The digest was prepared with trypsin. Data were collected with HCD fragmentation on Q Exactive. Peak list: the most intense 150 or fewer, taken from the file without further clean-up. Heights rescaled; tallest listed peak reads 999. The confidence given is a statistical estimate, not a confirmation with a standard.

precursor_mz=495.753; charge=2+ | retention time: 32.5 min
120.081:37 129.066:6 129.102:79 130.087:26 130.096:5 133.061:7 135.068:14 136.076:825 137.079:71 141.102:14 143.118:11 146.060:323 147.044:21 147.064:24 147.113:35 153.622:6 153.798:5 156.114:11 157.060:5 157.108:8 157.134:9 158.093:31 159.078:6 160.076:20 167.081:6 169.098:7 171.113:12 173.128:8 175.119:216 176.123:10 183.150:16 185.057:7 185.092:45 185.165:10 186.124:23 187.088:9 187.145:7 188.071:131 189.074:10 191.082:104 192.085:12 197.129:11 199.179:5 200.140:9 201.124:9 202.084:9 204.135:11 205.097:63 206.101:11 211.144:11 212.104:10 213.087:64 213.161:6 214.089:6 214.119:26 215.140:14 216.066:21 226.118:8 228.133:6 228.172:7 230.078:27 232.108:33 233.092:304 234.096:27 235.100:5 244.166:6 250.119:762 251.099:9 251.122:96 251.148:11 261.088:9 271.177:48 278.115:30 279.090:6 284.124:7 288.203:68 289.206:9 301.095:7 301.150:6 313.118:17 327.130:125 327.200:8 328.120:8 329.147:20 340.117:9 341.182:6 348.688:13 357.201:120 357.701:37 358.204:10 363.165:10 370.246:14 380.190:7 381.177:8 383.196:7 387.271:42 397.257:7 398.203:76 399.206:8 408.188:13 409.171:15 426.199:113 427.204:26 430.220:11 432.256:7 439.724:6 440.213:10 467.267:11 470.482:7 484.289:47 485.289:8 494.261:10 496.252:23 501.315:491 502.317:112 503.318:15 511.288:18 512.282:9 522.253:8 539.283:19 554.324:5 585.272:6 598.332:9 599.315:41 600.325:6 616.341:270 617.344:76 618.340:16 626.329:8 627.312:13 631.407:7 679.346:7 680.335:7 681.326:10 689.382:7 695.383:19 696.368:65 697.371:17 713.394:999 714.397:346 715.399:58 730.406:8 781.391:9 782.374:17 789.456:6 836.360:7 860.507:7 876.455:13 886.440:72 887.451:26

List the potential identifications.
NYPDNVIR (99%)

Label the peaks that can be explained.
Y immonium	136.076
Y immonium isotope	137.079
y1-H2O	157.108
y1-NH3	158.093
y1	175.119
y1 isotope	176.123
int(PD-CO)	185.092
int(VI-CO)	185.165
int(NV-CO)	186.124
int(DN-CO)	202.084
int(PD)	213.087
int(VI)	213.161
int(PD) isotope	214.089
int(NV)	214.119
int(DN)	230.078
a2	250.119
a2 isotope	251.122
b2-NH3	261.088
y2-NH3	271.177
b2	278.115
y2	288.203
y2 isotope	289.206
int(PDN)	327.130
int(DNV)	329.147
y6-NH3 2+	348.688
y6 2+	357.201
y6 2+ isotope	357.701
y6 2+ 2nd isotope	358.204
y3-NH3	370.246
y3	387.271
int(PDNV)	426.199
int(PDNV) isotope	427.204
y7-NH3 2+	430.220
y4-NH3	484.289
y4-NH3 isotope	485.289
y4	501.315
y4 isotope	502.317
y4 2nd isotope	503.318
int(PDNVI)	539.283
y5-H2O	598.332
y5-NH3	599.315
y5	616.341
y5 isotope	617.344
y6-H2O	695.383
y6-NH3	696.368
y6-NH3 isotope	697.371
y6	713.394
y6 isotope	714.397
y6 2nd isotope	715.399
y7	876.455

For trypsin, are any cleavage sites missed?
None present.

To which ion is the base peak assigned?
The identity of the m/z 713.394 peak is y6: the last 6 residues (PDNVIR), charge 1+.